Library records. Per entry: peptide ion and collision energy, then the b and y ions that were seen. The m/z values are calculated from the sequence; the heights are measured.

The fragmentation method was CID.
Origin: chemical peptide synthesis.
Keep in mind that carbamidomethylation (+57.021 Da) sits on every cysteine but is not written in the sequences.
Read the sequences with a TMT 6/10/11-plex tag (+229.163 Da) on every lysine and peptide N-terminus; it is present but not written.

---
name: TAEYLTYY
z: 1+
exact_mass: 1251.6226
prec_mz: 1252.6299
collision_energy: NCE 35
mz: [402.26, 531.30, 694.36, 807.45, 908.49, 1071.56]
intensity: [7, 45, 71, 98, 100, 70]
ion: ["b2", "b3", "b4", "b5", "b6", "b7"]

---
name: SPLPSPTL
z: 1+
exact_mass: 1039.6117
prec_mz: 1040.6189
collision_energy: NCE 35
mz: [317.20, 330.20, 414.26, 417.23, 514.29, 527.34, 624.39, 627.37, 711.42, 724.42, 808.48, 909.52]
intensity: [9, 13, 3, 2, 46, 100, 4, 5, 65, 63, 1, 29]
ion: ["b1", "y3", "b2", "y4", "y5", "b3", "b4", "y6", "b5", "y7", "b6", "b7"]

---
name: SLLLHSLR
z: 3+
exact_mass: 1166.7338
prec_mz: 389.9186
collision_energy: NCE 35
mz: [175.12, 256.65, 288.20, 313.19, 317.20, 369.73, 375.24, 397.26, 426.28, 430.29, 440.78, 497.32, 512.29, 543.37, 625.38, 656.45]
intensity: [8, 94, 9, 14, 2, 2, 98, 13, 2, 31, 11, 3, 84, 100, 12, 82]
ion: ["y1", "y4^2+", "y2", "y5^2+", "b1", "y6^2+", "y3", "b5^2+", "y7^2+", "b2", "b6^2+", "b7^2+", "y4", "b3", "y5", "b4"]

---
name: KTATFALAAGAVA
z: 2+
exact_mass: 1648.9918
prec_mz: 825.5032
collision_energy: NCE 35
mz: [539.84, 596.38, 631.90, 643.38, 667.42, 688.48, 695.93, 731.45, 759.51, 780.98, 790.45, 860.56, 962.53, 1007.63, 1078.67, 1191.75, 1262.79, 1333.82]
intensity: [6, 8, 23, 1, 26, 5, 36, 100, 4, 75, 10, 1, 1, 2, 2, 3, 3, 1]
ion: ["b6^2+", "b7^2+", "b8^2+", "y8", "b9^2+", "b2", "b10^2+", "b11^2+", "b3", "b12^2+", "y9", "b4", "y11", "b5", "b6", "b7", "b8", "b9"]

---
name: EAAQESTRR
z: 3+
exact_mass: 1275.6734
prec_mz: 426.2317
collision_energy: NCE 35
mz: [166.11, 175.12, 216.64, 260.15, 324.67, 331.22, 359.21, 388.70, 430.25, 432.27, 459.74, 501.29, 519.30, 551.79, 629.35, 648.34, 758.39, 845.42, 946.47]
intensity: [3, 35, 2, 70, 10, 10, 23, 8, 24, 5, 41, 74, 16, 100, 28, 5, 26, 2, 2]
ion: ["y2^2+", "y1", "y3^2+", "y4^2+", "y5^2+", "y2", "b1", "y6^2+", "b2", "y3", "y8^2+", "b3", "y4", "b8^2+", "b4", "y5", "b5", "b6", "b7"]

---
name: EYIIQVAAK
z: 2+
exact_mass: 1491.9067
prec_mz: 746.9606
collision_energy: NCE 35
mz: [359.21, 376.28, 447.31, 518.35, 522.28, 617.42, 635.36, 748.44, 858.56, 876.50, 971.65, 975.57, 1046.61, 1117.65, 1134.71]
intensity: [27, 36, 45, 65, 44, 44, 100, 1, 55, 51, 25, 37, 32, 19, 31]
ion: ["b1", "y1", "y2", "y3", "b2", "y4", "b3", "b4", "y6", "b5", "y7", "b6", "b7", "b8", "y8"]

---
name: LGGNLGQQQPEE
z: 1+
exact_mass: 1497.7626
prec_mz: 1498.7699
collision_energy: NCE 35
mz: [571.34, 684.42, 741.45, 758.33, 869.50, 997.56, 1125.62, 1156.52, 1222.67, 1351.72]
intensity: [8, 9, 6, 3, 19, 33, 100, 2, 1, 22]
ion: ["b4", "b5", "b6", "y6", "b7", "b8", "b9", "y11", "b10", "b11"]

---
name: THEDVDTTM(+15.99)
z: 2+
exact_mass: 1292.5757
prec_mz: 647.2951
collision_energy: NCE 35
mz: [267.10, 331.22, 356.68, 368.15, 406.21, 463.72, 468.28, 483.18, 514.25, 564.77, 582.24, 597.32, 697.27, 712.35, 811.41, 926.44, 1027.49, 1128.54]
intensity: [30, 4, 4, 26, 13, 25, 9, 26, 19, 38, 32, 36, 2, 25, 100, 72, 47, 26]
ion: ["y2", "b1", "b4^2+", "y3", "b5^2+", "b6^2+", "b2", "y4", "b7^2+", "b8^2+", "y5", "b3", "y6", "b4", "b5", "b6", "b7", "b8"]

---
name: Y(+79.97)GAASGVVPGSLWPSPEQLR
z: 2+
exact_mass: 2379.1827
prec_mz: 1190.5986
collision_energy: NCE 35
mz: [416.26, 473.20, 530.22, 545.30, 601.26, 642.36, 672.30, 683.86, 729.39, 733.39, 759.33, 782.93, 811.44, 816.35, 826.44, 854.95, 890.47, 915.42, 925.99, 954.50, 1012.52, 1014.49, 1111.54, 1125.61, 1168.56, 1212.64, 1255.59, 1269.66, 1366.71, 1368.68, 1465.78, 1554.76, 1564.85, 1621.87, 1651.81, 1708.90, 1779.94, 1850.98, 1908.00, 1964.94]
intensity: [3, 3, 1, 2, 4, 7, 6, 1, 6, 7, 3, 3, 1, 6, 43, 2, 1, 34, 2, 3, 24, 86, 11, 15, 15, 7, 3, 7, 100, 13, 15, 21, 4, 5, 2, 6, 3, 2, 2, 1]
ion: ["y3", "b1", "b2", "y4", "b3", "y5", "b4", "y12^2+", "y6", "y13^2+", "b5", "y14^2+", "y15^2+", "b6", "y7", "y16^2+", "y17^2+", "b7", "y18^2+", "y19^2+", "y8", "b8", "b9", "y9", "b10", "y10", "b11", "y11", "y12", "b12", "y13", "b13", "y14", "y15", "b14", "y16", "y17", "y18", "y19", "b17"]

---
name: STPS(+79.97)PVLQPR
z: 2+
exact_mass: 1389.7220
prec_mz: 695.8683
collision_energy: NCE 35
mz: [272.17, 317.20, 400.23, 418.25, 487.25, 513.31, 515.30, 537.77, 612.38, 682.30, 709.44, 876.43, 878.42, 973.49, 991.51, 1074.53, 1119.56, 1216.62]
intensity: [17, 19, 28, 27, 8, 14, 5, 4, 4, 14, 100, 21, 9, 16, 15, 17, 16, 7]
ion: ["y2", "b1", "y3", "b2", "y8^2+", "y4", "b3", "y9^2+", "y5", "b4", "y6", "y7", "b6", "y8", "b7", "y9", "b8", "b9"]

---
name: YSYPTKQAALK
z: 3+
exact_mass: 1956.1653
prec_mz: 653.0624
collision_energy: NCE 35
mz: [376.28, 393.23, 480.27, 489.36, 558.88, 560.40, 599.85, 609.40, 631.43, 643.33, 657.93, 663.88, 699.40, 734.91, 739.46, 740.38, 759.49, 782.98, 791.46, 841.43, 1217.80, 1314.85, 1397.78, 1468.82, 1581.90]
intensity: [38, 22, 20, 30, 25, 42, 61, 9, 82, 47, 28, 48, 60, 66, 36, 2, 24, 100, 44, 5, 2, 3, 3, 1, 1]
ion: ["y1", "b1", "b2", "y2", "y6^2+", "y3", "b6^2+", "y7^2+", "y4", "b3", "y8^2+", "b7^2+", "b8^2+", "b9^2+", "y9^2+", "b4", "y5", "y10^2+", "b10^2+", "b5", "y7", "y8", "b8", "b9", "b10"]